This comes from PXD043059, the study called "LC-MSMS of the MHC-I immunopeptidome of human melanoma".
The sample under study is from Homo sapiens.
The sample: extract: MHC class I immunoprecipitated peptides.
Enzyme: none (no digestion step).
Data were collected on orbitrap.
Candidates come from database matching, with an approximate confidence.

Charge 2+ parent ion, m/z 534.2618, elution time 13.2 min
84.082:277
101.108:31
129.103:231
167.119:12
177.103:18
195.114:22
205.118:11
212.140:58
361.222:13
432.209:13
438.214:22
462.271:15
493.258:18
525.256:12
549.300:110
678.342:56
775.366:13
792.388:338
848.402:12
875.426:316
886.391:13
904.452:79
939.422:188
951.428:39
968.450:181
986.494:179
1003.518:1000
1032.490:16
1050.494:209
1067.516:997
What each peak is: immonium K-NH3 (84.082), a1 (101.108), y2 (205.118), b2-CH4SO (212.140), y3 (361.222), b7²⁺ (432.209), y4 (462.271), prec-H2O²⁺ (525.256), y5 (549.300), y6 (678.342), y7-NH3 (775.366), y7 (792.388), y8-CH4SO (875.426), y8 (939.422), prec (1067.516)
Possible identities:
* KM[+15.9949]NESTRSV, 0.99
Monoisotopic mass: 1066.5077 Da | Mass error: +1.3 ppm | Bonds covered: 7 of 8 | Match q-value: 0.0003 | Source protein: DNA replication licensing factor MCM4 (MCM4, P33991) | Observed mass: 1066.509 Da | Order not fixed by the main ion series: S8-V9